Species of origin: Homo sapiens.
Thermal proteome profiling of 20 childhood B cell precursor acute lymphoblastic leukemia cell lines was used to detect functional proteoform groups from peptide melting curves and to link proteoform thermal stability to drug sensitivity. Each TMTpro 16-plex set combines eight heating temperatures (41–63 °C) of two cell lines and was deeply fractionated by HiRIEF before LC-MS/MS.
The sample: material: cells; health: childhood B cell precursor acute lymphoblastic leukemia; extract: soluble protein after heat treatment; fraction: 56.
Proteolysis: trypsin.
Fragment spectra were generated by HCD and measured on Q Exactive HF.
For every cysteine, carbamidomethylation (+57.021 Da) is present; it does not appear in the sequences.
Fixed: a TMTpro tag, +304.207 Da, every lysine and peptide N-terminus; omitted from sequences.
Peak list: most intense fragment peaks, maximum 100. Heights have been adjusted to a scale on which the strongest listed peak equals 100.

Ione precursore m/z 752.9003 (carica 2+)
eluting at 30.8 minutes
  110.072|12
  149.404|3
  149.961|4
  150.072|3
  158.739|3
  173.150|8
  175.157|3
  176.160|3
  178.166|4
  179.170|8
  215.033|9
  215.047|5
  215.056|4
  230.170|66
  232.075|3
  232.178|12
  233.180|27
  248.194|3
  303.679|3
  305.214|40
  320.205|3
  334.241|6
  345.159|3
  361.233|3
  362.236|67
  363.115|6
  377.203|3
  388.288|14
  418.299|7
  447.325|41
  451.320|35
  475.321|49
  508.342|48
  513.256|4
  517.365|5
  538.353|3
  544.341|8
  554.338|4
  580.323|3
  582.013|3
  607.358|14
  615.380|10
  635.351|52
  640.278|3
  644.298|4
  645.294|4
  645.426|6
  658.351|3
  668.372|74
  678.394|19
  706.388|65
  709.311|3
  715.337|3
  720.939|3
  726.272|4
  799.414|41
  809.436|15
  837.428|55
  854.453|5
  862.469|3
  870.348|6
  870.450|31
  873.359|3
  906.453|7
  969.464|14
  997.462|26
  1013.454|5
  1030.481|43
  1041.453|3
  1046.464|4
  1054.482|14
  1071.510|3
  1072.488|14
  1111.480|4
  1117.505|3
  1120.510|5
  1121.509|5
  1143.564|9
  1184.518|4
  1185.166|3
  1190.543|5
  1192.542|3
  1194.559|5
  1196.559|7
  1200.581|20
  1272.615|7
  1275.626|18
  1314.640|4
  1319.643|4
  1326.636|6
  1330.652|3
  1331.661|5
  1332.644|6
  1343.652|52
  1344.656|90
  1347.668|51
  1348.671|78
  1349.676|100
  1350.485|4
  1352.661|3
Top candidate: GICAMCGK
Confidence: almost certain, 99%
Theoretical neutral mass: 1503.7857 Da
Mass error: +0.2 ppm
Backbone bonds with an ion: 7 of 7
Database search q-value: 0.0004
Precursor neutral mass: 1503.786 Da
Residues the ladder does not order: none
Identified fragments: int CA 232.075, cleaved tag 305.214, a1 334.241, int ICA 345.159, b1 362.236, int CAM 363.115, a2 447.325, y1 451.320, b2 475.321, y2 508.342, a3 607.358, b3 635.351, y3 668.372, a4 678.394, b4 706.388, y4 799.414, a5 809.436, b5 837.428, y5 870.450, a6 969.464, b6 997.462, y6-NH3 1013.454, y6 1030.481, b7 1054.482, y7 1143.564